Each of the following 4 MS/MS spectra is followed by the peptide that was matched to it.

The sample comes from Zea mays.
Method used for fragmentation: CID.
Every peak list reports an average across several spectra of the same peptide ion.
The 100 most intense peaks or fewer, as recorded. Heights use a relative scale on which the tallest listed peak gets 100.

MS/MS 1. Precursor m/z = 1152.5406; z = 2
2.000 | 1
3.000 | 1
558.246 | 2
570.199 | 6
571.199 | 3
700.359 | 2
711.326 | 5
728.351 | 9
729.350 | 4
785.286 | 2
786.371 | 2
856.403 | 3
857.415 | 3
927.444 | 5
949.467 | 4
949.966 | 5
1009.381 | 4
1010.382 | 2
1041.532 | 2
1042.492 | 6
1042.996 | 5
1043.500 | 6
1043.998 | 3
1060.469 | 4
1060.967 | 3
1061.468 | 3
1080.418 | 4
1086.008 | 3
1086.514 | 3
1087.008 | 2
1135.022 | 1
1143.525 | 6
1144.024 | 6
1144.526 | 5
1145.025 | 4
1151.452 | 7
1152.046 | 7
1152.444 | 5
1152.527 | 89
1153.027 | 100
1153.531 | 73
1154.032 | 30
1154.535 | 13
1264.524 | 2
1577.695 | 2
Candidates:
* LANDGSGIGAALLAASHSQYGESD (prob. 0.99)
Intensity explained: 91%
Bonds covered: 13 of 23
Ions assigned: 558.246: b6+, 570.199: y5+, 571.199: y5+ M+1, 700.359: a8+, 711.326: b8-NH3+, 728.351: b8+, 729.350: b8+ M+1, 785.286: y7+, 856.403: b10+, 857.415: b10+ M+1, 927.444: b11+, 949.467: b20++, 949.966: b20++ M+1, 1009.381: y9+, 1010.382: y9+ M+1, 1042.492: b22++, 1042.996: b22++ M+1, 1043.500: b22++ M+2, 1043.998: b22++ M+3, 1060.469: y22++, 1060.967: y22++ M+1, 1061.468: y22++ M+2, 1080.418: y10+, 1086.008: b23++, 1086.514: b23++ M+1, 1087.008: b23++ M+2, 1143.525: precursor-H2O++, 1144.024: precursor-H2O++ M+1, 1144.526: precursor-H2O++ M+2, 1145.025: precursor-H2O++ M+3, 1152.527: precursor++, 1153.027: precursor++ M+1, 1153.531: precursor++ M+2, 1154.032: precursor++ M+3, 1264.524: y12+

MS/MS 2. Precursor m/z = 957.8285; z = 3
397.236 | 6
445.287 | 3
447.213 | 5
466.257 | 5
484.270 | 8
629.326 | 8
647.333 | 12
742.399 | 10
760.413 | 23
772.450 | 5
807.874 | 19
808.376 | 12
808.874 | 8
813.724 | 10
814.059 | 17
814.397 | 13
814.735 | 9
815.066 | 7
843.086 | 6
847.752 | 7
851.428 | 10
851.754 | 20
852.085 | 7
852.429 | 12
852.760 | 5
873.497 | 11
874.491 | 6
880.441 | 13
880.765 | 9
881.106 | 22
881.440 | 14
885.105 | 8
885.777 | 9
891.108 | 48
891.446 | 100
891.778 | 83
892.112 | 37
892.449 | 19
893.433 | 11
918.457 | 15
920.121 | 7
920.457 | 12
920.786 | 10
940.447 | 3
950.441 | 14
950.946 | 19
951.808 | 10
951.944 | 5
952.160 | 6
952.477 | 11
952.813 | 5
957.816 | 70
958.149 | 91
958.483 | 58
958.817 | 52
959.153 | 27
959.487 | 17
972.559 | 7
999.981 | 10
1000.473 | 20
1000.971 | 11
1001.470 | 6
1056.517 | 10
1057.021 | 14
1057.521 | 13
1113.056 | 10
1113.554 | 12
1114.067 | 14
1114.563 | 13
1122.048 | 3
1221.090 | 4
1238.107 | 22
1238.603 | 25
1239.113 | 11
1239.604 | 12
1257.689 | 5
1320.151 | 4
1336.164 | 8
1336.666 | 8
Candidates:
* ISPVSYLLVDGIPHEDHMNHTALVLT (prob. 0.90)
Intensity explained: 75%
Bonds covered: 10 of 25
Ions assigned: 397.236: b4+, 447.213: int. PVSY, 466.257: b5-H2O+, 484.270: b5+, 629.326: b6-H2O+, 647.333: b6+, 742.399: b7-H2O+, 760.413: b7+, 807.874: y14++, 808.376: y14++ M+1, 808.874: y14++ M+2, 873.497: b8+, 874.491: b8+ M+1, 891.108: y24+++, 891.446: y24+++ M+1, 891.778: y24+++ M+2, 892.112: y24+++ M+3, 920.121: y25+++, 920.457: y25+++ M+1, 920.786: y25+++ M+2, 950.441: y17++, 950.946: y17++ M+1, 951.808: precursor-H2O+++, 957.816: precursor+++, 958.149: precursor+++ M+1, 958.483: precursor+++ M+2, 958.817: precursor+++ M+3, 972.559: b9+, 999.981: y18++, 1000.473: y18++ M+1, 1000.971: y18++ M+2, 1001.470: y18++ M+3, 1056.517: y19++, 1057.021: y19++ M+1, 1057.521: y19++ M+2, 1113.056: y20++, 1113.554: y20++ M+1, 1114.067: y20++ M+2, 1114.563: y20++ M+3, 1238.107: y22++, 1238.603: y22++ M+1, 1239.113: y22++ M+2, 1239.604: y22++ M+3, 1257.689: b12+, 1320.151: b24++, 1336.164: y24++, 1336.666: y24++ M+1

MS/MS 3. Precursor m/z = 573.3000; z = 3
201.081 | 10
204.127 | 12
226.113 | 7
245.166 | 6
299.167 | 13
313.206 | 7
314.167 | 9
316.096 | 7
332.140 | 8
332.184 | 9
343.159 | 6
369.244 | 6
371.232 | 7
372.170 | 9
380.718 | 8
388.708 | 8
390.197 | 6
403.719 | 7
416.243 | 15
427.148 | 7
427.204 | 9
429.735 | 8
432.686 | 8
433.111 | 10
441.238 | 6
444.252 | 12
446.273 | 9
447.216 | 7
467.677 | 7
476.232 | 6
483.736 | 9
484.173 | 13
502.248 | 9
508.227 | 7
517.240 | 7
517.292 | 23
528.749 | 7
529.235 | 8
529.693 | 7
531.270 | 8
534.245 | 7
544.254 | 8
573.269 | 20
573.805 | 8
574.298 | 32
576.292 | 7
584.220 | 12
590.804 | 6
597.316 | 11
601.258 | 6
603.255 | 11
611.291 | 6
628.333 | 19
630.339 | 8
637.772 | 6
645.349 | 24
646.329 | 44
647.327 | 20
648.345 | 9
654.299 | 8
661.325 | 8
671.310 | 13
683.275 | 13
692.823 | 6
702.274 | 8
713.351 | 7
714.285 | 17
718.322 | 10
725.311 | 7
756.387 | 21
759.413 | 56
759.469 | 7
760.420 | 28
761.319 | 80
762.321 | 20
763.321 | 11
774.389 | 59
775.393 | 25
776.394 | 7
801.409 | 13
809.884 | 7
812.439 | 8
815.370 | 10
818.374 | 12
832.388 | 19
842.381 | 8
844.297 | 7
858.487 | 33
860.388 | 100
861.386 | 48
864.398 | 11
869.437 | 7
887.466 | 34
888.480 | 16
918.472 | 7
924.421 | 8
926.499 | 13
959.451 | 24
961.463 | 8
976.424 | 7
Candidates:
* KTVSDDDVVLETTAPK (prob. 0.90)
Intensity explained: 40%
Bonds covered: 7 of 15
Ions assigned: 314.167: int. DVV, 332.140: int. ETT, 416.243: b4+, 433.111: int. SDDD, 517.292: y5+, 531.270: b5+, 646.329: y6+, 647.327: y6+ M+1, 759.413: y7+, 760.420: y7+ M+1, 761.319: b7+, 762.321: b7+ M+1, 763.321: b7+ M+2, 832.388: a8+, 842.381: b8-H2O+, 858.487: y8+, 860.388: b8+, 861.386: b8+ M+1, 959.451: b9+

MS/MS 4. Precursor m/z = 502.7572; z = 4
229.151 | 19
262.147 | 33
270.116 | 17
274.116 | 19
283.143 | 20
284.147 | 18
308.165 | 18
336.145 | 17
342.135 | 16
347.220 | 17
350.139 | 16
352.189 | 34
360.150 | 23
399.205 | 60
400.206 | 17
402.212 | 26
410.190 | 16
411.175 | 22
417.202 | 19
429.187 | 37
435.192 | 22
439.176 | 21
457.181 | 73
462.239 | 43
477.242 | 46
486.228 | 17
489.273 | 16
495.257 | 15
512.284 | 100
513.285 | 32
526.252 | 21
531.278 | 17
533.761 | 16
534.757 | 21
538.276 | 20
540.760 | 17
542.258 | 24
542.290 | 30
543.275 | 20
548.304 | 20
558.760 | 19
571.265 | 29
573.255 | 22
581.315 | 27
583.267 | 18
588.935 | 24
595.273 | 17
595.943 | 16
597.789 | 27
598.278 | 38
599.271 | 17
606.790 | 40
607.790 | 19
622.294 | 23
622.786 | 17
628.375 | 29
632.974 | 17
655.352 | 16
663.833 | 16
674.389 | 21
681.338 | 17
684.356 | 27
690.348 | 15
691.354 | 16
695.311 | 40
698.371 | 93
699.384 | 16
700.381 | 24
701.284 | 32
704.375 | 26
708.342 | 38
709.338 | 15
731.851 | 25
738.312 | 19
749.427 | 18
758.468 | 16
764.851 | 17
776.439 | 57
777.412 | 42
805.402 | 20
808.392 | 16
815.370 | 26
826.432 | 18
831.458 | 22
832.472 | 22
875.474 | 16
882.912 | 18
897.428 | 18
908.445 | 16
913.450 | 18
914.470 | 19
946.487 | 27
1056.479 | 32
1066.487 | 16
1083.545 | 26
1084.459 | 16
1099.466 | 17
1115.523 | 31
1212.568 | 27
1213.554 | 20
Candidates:
* IISMTHLPSDSQWLHSR (prob. 0.99)
Intensity explained: 33%
Bonds covered: 9 of 16
Ions assigned: 262.147: y2+, 399.205: y3+, 400.206: y3+ M+1, 457.181: int. SMTH, 495.257: y4-NH3+, 512.284: y4+, 513.285: y4+ M+1, 597.789: y10-H2O++, 598.278: y10-NH3++, 606.790: y10++, 681.338: y5-NH3+, 698.371: y5+, 699.384: y5+ M+1, 701.284: int. PSDSQW, 731.851: y12++, 805.402: b14++, 808.392: y6-H2O+, 826.432: y6+, 875.474: b8-H2O+, 882.912: y15-NH3++, 908.445: b16-H2O++, 913.450: y7+, 1115.523: y9+, 1212.568: y10+, 1213.554: y10+ M+1